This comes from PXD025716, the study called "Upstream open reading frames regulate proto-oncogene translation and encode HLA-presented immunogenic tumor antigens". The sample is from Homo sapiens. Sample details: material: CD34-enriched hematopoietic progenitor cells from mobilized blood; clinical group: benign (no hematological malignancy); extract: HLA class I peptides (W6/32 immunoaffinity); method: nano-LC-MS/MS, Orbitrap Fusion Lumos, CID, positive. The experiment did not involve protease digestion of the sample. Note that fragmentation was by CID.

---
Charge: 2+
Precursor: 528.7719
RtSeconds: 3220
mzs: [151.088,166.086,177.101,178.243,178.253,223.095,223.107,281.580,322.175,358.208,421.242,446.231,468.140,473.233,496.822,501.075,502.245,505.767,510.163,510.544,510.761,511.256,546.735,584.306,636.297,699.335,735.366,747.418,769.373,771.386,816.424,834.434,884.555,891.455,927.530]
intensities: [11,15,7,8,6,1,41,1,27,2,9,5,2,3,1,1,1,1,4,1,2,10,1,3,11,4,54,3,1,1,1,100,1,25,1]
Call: KTQDYVVGF
Probability: 0.99
Mods: none; Elemental formula: C49H73N11O15; Bond coverage: 6 of 8; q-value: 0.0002; Source protein: Thioredoxin domain-containing protein 9 (TXNDC9, O14530); Taxon: Homo sapiens; Neutral mass: 1055.529 Da; Order not shown by the fragments: K1-Q3
Interpreted peaks: y1 (166.086) | y2 (223.107) | y3 (322.175) | b3 (358.208) | y4 (421.242) | b8 2+ (446.231) | b4 (473.233) | y5 (584.306) | b5 (636.297) | y6 (699.335) | b6 (735.366) | b7-H2O (816.424) | b7 (834.434) | b8 (891.455)